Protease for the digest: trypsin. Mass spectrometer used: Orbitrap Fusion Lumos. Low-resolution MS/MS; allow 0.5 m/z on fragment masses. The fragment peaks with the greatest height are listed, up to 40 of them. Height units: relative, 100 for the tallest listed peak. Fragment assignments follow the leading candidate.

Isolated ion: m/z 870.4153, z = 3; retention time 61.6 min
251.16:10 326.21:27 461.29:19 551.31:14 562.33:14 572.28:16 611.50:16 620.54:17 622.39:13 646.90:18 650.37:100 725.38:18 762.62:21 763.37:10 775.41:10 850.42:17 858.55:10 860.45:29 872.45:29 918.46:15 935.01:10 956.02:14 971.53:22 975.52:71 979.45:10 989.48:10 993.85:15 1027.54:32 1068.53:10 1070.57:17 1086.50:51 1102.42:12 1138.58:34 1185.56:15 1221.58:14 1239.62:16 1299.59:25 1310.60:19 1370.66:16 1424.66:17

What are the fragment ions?
251.16 = b2; 461.29 = y4; 551.31 = b5; 562.33 = y5; 611.50 = b11-18^2+; 620.54 = b11^2+; 622.39 = a6; 646.90 = b12-18^2+; 650.37 = b6 or y11^2+; 725.38 = y6; 762.62 = b14^2+; 860.45 = b8; 872.45 = y7; 971.53 = y8; 975.52 = b9; 1068.53 = y9-18; 1086.50 = y9; 1138.58 = b10; 1185.56 = y10; 1221.58 = b11-18; 1239.62 = b11; 1299.59 = y11; 1310.60 = b12; 1370.66 = y12; 1424.66 = b13

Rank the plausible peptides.
HIGQDVPLDYTANVDVFYTHSFA, 99%